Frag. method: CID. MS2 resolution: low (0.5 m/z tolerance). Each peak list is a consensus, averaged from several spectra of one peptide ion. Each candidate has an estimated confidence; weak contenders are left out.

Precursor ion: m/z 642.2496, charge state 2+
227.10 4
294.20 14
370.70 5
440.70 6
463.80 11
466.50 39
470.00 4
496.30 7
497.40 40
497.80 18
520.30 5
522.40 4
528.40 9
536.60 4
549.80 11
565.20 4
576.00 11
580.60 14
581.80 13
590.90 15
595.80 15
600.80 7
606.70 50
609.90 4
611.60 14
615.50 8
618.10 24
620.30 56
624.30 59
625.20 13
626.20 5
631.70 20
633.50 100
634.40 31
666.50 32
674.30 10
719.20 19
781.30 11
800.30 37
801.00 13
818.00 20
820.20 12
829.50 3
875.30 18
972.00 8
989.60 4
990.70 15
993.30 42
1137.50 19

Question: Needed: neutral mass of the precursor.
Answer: That works out to 1282.485 Da: (m/z − 1.00728) × 2.

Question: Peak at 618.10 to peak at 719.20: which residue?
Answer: Gap 101.10: threonine (T), residue mass 101.05.

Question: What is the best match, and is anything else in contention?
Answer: C(+39.99)M(+15.99)PDDTVGDFK
Reliability: 99%

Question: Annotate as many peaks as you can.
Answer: 633.50 p-H2O++ | 993.30 y9 | 497.40 y9++ | 466.50 y4 | 800.30 b7-H2O | 666.50 y6 | 618.10 b5 | 719.20 b6 | 1137.50 b10 | 875.30 b8 | 294.20 y2 | 781.30 y7 | 565.20 y5